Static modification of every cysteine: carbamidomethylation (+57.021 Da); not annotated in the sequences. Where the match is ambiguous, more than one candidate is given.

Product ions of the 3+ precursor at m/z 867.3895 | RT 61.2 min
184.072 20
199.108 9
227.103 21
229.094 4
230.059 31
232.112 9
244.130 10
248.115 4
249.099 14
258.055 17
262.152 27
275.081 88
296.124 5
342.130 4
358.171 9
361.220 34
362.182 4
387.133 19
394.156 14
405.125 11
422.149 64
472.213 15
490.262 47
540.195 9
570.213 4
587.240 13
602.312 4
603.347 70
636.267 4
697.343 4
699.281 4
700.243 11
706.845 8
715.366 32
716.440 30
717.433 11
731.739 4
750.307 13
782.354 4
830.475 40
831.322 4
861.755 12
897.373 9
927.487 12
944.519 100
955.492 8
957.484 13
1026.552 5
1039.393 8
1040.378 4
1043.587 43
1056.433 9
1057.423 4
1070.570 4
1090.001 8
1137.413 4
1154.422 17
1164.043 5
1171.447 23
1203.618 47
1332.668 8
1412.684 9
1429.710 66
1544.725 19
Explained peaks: y2+ (262.152) | y3+ (361.220) | y4+ (490.262) | y5+ (603.347) | y6+ (716.440) | y7+ (830.475) | y8+ (944.519) | y9+ (1043.587) | y10+ (1203.618) | y10++ (602.312) | y11+ (1332.668) | y12+ (1429.710) | y12++ (715.366) | y13+ (1544.725) | y17++ (1090.001) | b2+ (275.081) | b3+ (422.149) | b5+ (700.243) | b7+ (1056.433) | b8+ (1171.447) | b10++ (699.281) | y8-NH3+ (927.487) | y9-NH3+ (1026.552) | y12-NH3+ (1412.684) | y12-NH3++ (706.845) | b2-NH3+ (258.055) | b3-NH3+ (405.125) | b7-NH3+ (1039.393) | b8-NH3+ (1154.422) | a3+ (394.156) | internal-PE-CO (199.108) | internal-PE (227.103) | internal-NN (229.094) | internal-DPE (342.130) | internal-K(gg)D (358.171) | internal-PEC (387.133) | internal-DNK(gg) (472.213) | internal-DNK(gg)D (587.240)
Best candidate: CNFYDNK(gg)DPECVNNLLEVSR
Est. probability: 0.99
Next best: nothing close
PTMs: a diglycine remnant of ubiquitin on K7; Chemical formula: C108H166N32O39S2; Calculated mass: 2599.1431 Da; Error: +1.4 ppm; Explained intensity: 82%; From protein: Lysosomal protective protein (Ctsa, P16675); Location: 241-260; Species: Mus musculus; Observed mass: 2599.147 Da

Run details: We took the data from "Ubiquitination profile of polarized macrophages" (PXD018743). The sample was sourced from Mus musculus. Recorded for this sample: material: macrophages; treatment: vehicle (PBS); extract: K-ε-GG ubiquitin remnant peptide enrichment. Enzymatic digestion was performed using trypsin. Measured on Q Exactive (HCD).